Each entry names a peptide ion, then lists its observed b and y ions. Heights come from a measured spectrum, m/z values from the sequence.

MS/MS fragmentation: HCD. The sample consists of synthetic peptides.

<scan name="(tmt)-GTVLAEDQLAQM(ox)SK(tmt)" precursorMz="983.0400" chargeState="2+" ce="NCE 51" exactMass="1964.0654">
<masses>287.192 376.276 388.239 463.308 487.308 600.392 671.429 800.472 915.498 1043.557</masses>
<heights>390 260 999 130 749 440 180 80 180 50</heights>
<ion>"b1" "y1" "b2" "y2" "b3" "b4" "b5" "b6" "b7" "b8"</ion>
</scan>

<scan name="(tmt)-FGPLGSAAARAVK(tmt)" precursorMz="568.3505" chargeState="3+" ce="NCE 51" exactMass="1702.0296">
<masses>376.276 377.239 434.260 475.344 531.313 546.381 644.397 663.906 664.388 701.418 788.450 859.488 930.525 1001.562 1059.647</masses>
<heights>999 290 679 290 60 290 130 70 60 210 130 80 50 50 40</heights>
<ion>"y1" "b1" "b2" "y2" "b3" "y3" "b4" "y12^2+" "b12^2+" "b5" "b6" "b7" "b8" "b9" "y9"</ion>
</scan>

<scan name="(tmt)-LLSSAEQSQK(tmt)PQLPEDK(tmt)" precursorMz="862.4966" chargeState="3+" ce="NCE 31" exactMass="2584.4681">
<masses>343.254 359.203 376.276 415.745 456.338 491.303 528.300 543.370 620.345 630.402 701.440 706.929 717.398 765.948 770.959 814.475 830.482 878.504 935.046 943.025 958.541 978.544 1022.060 1045.573 1048.094 1055.593 1065.576 1105.607 1122.118 1173.631 1412.851 1530.889</masses>
<heights>340 20 639 30 210 110 60 90 20 50 90 150 749 999 70 110 490 430 460 60 130 60 90 50 60 759 190 330 230 100 30 70</heights>
<ion>"b1" "y4^2+" "y1" "y5^2+" "b2" "y2" "y7^2+" "b3" "y3" "b4" "b5" "y8^2+" "y4" "b10^2+" "y9^2+" "y10^2+" "y5" "y11^2+" "b13^2+" "y12^2+" "y6" "y13^2+" "y14^2+" "b8" "b15^2+" "y7" "y15^2+" "b16^2+" "y16^2+" "b9" "y8" "b10"</ion>
</scan>

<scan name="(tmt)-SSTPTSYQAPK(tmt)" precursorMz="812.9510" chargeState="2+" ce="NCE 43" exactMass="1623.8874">
<masses>317.202 376.276 404.234 473.328 505.282 544.366 672.424 703.382 790.414 835.488 922.520 953.478 1081.536 1120.620 1152.573</masses>
<heights>300 230 340 999 400 200 60 110 160 40 20 90 100 30 30</heights>
<ion>"b1" "y1" "b2" "y2" "b3" "y3" "y4" "b5" "b6" "y5" "y6" "b7" "b8" "y8" "b9"</ion>
</scan>

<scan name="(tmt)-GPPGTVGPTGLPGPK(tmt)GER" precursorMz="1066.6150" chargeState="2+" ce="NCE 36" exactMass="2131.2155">
<masses>175.119 287.192 361.183 384.244 538.319 639.366 669.391 697.901 718.441 738.435 747.435 795.456 815.494 826.470 872.515 874.996 886.527 892.509 923.523 969.568 979.559 993.557 1050.578 1082.652 1139.673 1163.662 1240.721 1317.736 1337.774 1394.795 1493.864 1594.911 1651.933 1748.986 1846.038 1958.111</masses>
<heights>340 799 90 300 160 500 20 130 20 400 30 350 110 50 110 190 30 30 999 859 130 90 220 80 170 380 40 50 280 579 180 60 50 160 80 40</heights>
<ion>"y1" "b1" "y3" "b2" "b4" "b5" "y11^2+" "y12^2+" "y4" "b6" "y13^2+" "b7" "y5" "y15^2+" "y6" "y16^2+" "b15^2+" "b8" "y17^2+" "y7" "b17^2+" "b9" "b10" "y8" "y9" "b11" "y10" "b13" "y11" "y12" "y13" "y14" "y15" "y16" "y17" "b17"</ion>
</scan>

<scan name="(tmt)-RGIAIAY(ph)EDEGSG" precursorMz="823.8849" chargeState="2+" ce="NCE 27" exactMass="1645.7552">
<masses>163.071 220.093 349.135 386.271 406.271 443.293 464.162 527.786 556.377 592.307 593.205 627.414 649.821 714.342 740.498 742.853 786.369 811.535 836.235 907.272 1020.356 1054.565 1091.393 1183.607 1261.498 1298.634 1427.677</masses>
<heights>30 20 40 50 50 20 20 90 100 140 40 90 999 639 160 430 340 110 40 70 30 30 50 30 20 40 20</heights>
<ion>"y2" "y3" "y4" "b1" "b6^2+" "b2" "y5" "b7^2+" "b3" "b8^2+" "y6" "b4" "b9^2+" "b10^2+" "b5" "b11^2+" "b12^2+" "b6" "y7" "y8" "y9" "b7" "y10" "b8" "y12" "b9" "b10"</ion>
</scan>

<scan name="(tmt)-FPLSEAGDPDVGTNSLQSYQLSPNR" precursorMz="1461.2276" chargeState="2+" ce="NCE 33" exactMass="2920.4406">
<masses>175.119 377.239 386.215 473.247 474.291 586.331 587.375 674.407 714.389 803.450 874.487 877.453 931.509 964.485 1046.536 1092.543 1205.627 1258.615 1273.112 1292.659 1357.684 1406.702 1564.771 1663.840 1875.920</masses>
<heights>39 565 131 118 26 39 145 66 66 171 118 66 66 66 999 66 39 158 39 39 53 39 66 92 184</heights>
<ion>"y1" "b1" "y3" "y4" "b2" "y5" "b3" "b4" "y6" "b5" "b6" "y7" "b7" "y8" "b8" "y9" "y10" "b10" "y24^2+" "y11" "b11" "y12" "y14" "y15" "y17"</ion>
</scan>

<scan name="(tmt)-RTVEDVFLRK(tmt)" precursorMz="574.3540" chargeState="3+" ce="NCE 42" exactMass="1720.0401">
<masses>193.639 266.692 293.697 323.234 358.219 376.276 386.271 396.768 415.732 446.303 465.266 487.319 503.816 532.377 538.801 568.337 586.387 595.343 617.871 668.395 715.430 792.529 830.457 891.598 929.525 1076.594 1135.667 1189.678 1335.783</masses>
<heights>10 30 20 30 60 519 100 30 599 999 70 30 80 20 90 90 20 30 20 90 90 20 380 20 40 30 20 30 10</heights>
<ion>"b1^2+" "y2^2+" "b3^2+" "y3^2+" "b4^2+" "y1" "b1" "y4^2+" "b5^2+" "y5^2+" "b6^2+" "b2" "y6^2+" "y2" "b7^2+" "y7^2+" "b3" "b8^2+" "y8^2+" "y9^2+" "b4" "y4" "b5" "y5" "b6" "b7" "y7" "b8" "y9"</ion>
</scan>

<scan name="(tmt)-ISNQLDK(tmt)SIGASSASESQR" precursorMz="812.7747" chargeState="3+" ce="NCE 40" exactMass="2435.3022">
<masses>175.119 303.178 343.254 390.210 430.286 519.252 544.329 606.284 629.382 672.388 672.898 677.321 729.440 757.951 764.353 768.913 785.472 793.469 826.426 836.985 851.385 880.501 882.968 900.499 916.020 922.422 946.997 959.536 979.444 1004.019 1024.057 1047.535 1067.573 1092.528 1131.603 1179.560 1536.818</masses>
<heights>999 100 779 589 260 80 360 150 310 519 549 150 130 220 190 919 220 180 70 190 270 150 70 939 100 190 100 110 919 80 50 320 50 350 210 480 60</heights>
<ion>"y1" "y2" "b1" "y3" "b2" "y4" "b3" "y5" "b7^2+" "b4" "b8^2+" "y6" "b9^2+" "b10^2+" "y7" "y13^2+" "b5" "b11^2+" "y14^2+" "b12^2+" "y8" "b13^2+" "y15^2+" "b6" "b14^2+" "y9" "y16^2+" "b15^2+" "y10" "y17^2+" "b16^2+" "y18^2+" "b17^2+" "y11" "b18^2+" "y12" "y13"</ion>
</scan>

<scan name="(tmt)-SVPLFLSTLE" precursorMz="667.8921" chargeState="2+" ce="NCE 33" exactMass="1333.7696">
<masses>148.060 261.145 317.202 362.192 416.271 449.224 513.323 626.407 773.476 886.560 973.592 1074.640</masses>
<heights>40 160 20 20 190 20 10 589 999 190 70 30</heights>
<ion>"y1" "y2" "b1" "y3" "b2" "y4" "b3" "b4" "b5" "b6" "b7" "b8"</ion>
</scan>

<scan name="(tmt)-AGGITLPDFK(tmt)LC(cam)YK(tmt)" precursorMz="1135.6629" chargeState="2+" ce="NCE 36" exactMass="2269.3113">
<masses>301.207 358.229 376.276 415.250 528.334 539.339 629.382 699.370 729.940 742.466 764.934 786.482 812.454 821.476 866.497 954.546 957.052 1169.712 1316.780 1458.872 1528.860 1641.944 1742.992</masses>
<heights>220 110 480 370 549 140 999 310 100 669 290 70 240 110 130 450 130 150 480 90 749 80 100</heights>
<ion>"b1" "b2" "y1" "b3" "b4" "y2" "b5" "y3" "b10^2+" "b6" "y8^2+" "b11^2+" "y4" "y9^2+" "b12^2+" "b8" "y12^2+" "y5" "y6" "b10" "y8" "y9" "y10"</ion>
</scan>

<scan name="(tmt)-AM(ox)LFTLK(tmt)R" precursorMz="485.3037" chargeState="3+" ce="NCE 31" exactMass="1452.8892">
<masses>175.119 266.692 301.207 323.234 373.758 447.292 448.243 503.834 561.327 577.352 640.396 708.395 809.443 893.577</masses>
<heights>999 60 150 250 70 110 260 230 450 90 659 150 110 30</heights>
<ion>"y1" "y2^2+" "b1" "y3^2+" "y4^2+" "y5^2+" "b2" "y6^2+" "b3" "y7^2+" "b7^2+" "b4" "b5" "y5"</ion>
</scan>